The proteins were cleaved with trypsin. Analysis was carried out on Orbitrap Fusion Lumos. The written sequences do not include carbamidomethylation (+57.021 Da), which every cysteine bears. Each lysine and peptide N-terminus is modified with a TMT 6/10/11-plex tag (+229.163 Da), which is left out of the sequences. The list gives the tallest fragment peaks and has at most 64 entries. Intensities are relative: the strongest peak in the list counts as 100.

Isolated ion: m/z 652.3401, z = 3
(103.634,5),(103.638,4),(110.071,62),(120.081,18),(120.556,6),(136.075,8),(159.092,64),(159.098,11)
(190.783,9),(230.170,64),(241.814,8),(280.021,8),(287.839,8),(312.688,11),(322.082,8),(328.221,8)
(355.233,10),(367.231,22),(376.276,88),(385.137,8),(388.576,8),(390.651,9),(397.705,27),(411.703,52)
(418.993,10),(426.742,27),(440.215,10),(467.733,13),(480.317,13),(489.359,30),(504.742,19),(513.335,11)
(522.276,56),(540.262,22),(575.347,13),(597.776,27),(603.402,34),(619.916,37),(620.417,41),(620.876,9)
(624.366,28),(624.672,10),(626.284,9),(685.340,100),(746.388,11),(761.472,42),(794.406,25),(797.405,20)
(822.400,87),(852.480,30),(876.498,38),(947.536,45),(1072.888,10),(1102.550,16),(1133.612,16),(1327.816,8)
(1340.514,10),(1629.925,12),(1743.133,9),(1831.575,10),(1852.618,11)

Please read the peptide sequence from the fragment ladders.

The uncharged mass of the precursor at m/z 652.3401 (3+) is 1953.998 Da.

Start at 19.018 (water plus a proton) and follow the y series from the C-terminus:
y1 376.276: +357.258 = K(+229.16)
y2 489.359: +113.083 = L/I
y3 603.402: +114.043 = N
y5 761.472: +158.070 = a gap that could be A + S, or G + T
y6 876.498: +115.026 = D
y7 947.536: +71.038 = A
y8 1133.612: +186.076 = W
Remainder from the last y ion to MH+: 821.39 = an unassigned stretch

Stepping through the b ions from the N-terminus, beginning from a proton (1.007):
b2 522.276: +521.269 = a gap that could be E + Y, after taking off the terminal +229.16
b3 685.340: +163.064 = Y
b4 822.400: +137.060 = H

These singly charged ions give only part of the sequence: <521.269>YHWAD<158.070>NLK. Mass does not tell L from I, so L stands for either.

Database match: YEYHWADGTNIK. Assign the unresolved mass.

521.269: (tmt)-YE, 521.269 by calculation
158.070: GT, 158.069 by calculation
Whole peptide: calculated 1953.999 Da, measured 1953.998.

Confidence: 99%
Annotated peaks:
m/z 376.276: y1
m/z 489.359: y2
m/z 603.402: y3
m/z 761.472: y5
m/z 876.498: y6
m/z 947.536: y7
m/z 1133.612: y8
m/z 522.276: b2
m/z 685.340: b3
m/z 822.400: b4
m/z 411.703: b4^2
m/z 504.742: b5^2
m/z 540.262: b6^2
m/z 597.776: b7^2
m/z 626.284: b8^2
m/z 794.406: a4
m/z 110.071: imm H
m/z 136.075: imm Y
m/z 159.092: imm W
m/z 230.170: intact tag